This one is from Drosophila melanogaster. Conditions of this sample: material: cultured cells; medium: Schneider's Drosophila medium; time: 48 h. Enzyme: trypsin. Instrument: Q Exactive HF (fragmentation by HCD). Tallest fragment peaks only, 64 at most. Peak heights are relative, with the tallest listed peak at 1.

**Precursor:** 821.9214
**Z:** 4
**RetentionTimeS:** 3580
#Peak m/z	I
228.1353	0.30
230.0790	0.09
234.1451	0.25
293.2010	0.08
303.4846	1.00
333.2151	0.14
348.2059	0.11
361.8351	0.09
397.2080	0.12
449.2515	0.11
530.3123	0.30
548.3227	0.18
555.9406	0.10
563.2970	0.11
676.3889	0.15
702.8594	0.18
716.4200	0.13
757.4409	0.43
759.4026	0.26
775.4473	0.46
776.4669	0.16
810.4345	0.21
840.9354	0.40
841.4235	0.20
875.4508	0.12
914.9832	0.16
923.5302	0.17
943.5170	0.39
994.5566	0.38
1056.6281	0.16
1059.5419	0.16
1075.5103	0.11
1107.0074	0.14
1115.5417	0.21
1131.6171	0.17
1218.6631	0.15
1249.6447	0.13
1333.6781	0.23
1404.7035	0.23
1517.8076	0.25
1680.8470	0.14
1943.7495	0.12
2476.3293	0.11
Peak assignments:
b(2) 228.14
internal DN 230.08
y(2) 234.15
y(3) 333.22
internal PLH 348.21
y(7)-NH3++ 397.21
internal PLHT 449.25
internal PLHTV 548.32
b(6) 676.39
y(13)++ 702.86
b(7)-H2O 757.44
y(14)++ 759.40
b(7) 775.45
y(7) 810.43
y(15)++ 840.94
b(16)-H2O++ 875.45
y(8) 923.53
y(9) 994.56
b(10) 1056.63
y(10) 1131.62
y(11) 1218.66
y(12) 1333.68
y(13) 1404.70
y(14) 1517.81
y(15) 1680.85
Proposed sequence: INPLHTVPALDDNGFYLADSHAINSYLVSK
Probability: 99%
Molecular formula: C149H226N38O46; Share of listed intensity explained: 59%; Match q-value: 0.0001; Taxon: Drosophila melanogaster